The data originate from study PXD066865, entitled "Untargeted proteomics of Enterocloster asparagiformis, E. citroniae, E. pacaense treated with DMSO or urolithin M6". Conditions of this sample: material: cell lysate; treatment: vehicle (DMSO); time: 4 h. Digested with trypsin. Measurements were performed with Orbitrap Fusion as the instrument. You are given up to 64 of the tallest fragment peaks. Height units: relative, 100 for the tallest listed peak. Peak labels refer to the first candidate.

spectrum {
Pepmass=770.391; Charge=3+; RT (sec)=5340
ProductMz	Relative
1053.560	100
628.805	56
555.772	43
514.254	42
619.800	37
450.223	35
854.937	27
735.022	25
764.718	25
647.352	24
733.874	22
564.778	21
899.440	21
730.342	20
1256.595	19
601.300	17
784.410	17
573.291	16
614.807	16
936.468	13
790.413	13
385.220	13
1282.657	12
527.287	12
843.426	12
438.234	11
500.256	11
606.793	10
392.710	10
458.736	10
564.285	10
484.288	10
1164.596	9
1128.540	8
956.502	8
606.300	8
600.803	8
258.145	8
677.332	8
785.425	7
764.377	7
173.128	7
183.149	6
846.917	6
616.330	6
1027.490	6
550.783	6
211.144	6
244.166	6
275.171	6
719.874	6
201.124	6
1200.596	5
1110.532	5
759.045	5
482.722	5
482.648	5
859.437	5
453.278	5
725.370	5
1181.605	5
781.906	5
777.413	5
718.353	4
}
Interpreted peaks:
y2: 275.171
y3: 438.234
y4: 601.300
y5: 730.342
y6: 843.426
y7: 956.502
y8: 1053.560
y8^2+: 527.287
y9: 1181.605
y10: 1282.657
y17^3+: 718.353
b3: 385.220
b4: 484.288
b5: 647.352
b6: 784.410
b6^2+: 392.710
b7: 899.440
b7^2+: 450.223
b8: 1027.490
b8^2+: 514.254
b9: 1128.540
b9^2+: 564.778
b10: 1256.595
b10^2+: 628.805
b11^2+: 677.332
b12^2+: 733.874
b13^2+: 790.413
b14^2+: 854.937
b15^2+: 936.468
y2-NH3: 258.145
y9-NH3: 1164.596
b9-H2O: 1110.532
b9-H2O^2+: 555.772
b10-H2O^2+: 619.800
b12-NH3^2+: 725.370
b13-NH3^2+: 781.906
parent-H2O^3+: 764.377
parent-NH3^3+: 764.718
PL-CO internal: 183.149
PL internal: 211.144
PLIEY internal: 616.330
Candidates:
1. RLDVYHDQTQPLIEYYQK (confident)
PTMs: none
Elemental formula: C105H157N27O32
Monoisotopic mass: 2308.1488 Da
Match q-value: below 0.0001
Observed mass: 2308.151 Da